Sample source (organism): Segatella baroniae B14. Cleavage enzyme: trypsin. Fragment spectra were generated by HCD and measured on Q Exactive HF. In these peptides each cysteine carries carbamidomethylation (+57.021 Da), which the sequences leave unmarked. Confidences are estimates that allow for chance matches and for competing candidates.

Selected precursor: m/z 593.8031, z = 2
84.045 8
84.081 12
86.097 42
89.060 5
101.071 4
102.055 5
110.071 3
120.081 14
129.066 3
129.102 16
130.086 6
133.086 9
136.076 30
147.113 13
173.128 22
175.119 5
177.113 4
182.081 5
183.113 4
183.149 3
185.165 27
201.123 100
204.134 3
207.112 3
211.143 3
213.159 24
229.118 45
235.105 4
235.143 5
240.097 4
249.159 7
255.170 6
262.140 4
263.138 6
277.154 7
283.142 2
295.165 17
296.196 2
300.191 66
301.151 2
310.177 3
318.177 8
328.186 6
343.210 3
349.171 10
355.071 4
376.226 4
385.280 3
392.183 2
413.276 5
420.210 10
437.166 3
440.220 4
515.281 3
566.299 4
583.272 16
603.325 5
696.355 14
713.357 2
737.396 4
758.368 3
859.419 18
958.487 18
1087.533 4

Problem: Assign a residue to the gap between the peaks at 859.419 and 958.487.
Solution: gap=99.068; residue=valine (V); residue mass=99.068

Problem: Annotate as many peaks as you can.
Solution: y_1 +K 147.113, y_2 +D 262.140, y_3 +S 349.171, y_4 +A 420.210, y_5 +Y 583.272, y_6 +L 696.355, y_7 +Y 859.419, y_8 +V 958.487, y_9 +E 1087.533, b_2 +VE 229.118, b_3 +V 328.186, y_1-18 129.102, y_1-17 130.086, b_3-18 310.177, a_2 201.123, a_3 300.191, YA-28 internal 207.112, YA internal 235.105, VY-28 internal 235.143, YL-28 internal 249.159, VY internal 263.138, YL internal 277.154, VYL internal 376.226, EVY internal 392.183, YASD internal 437.166, YLY internal 440.220, immonium E-18 84.045, immonium K-17 84.081, immonium L/I 86.097, immonium E 102.055, immonium Y 136.076

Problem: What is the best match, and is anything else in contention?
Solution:
1) VEVYLYASDK [0.99]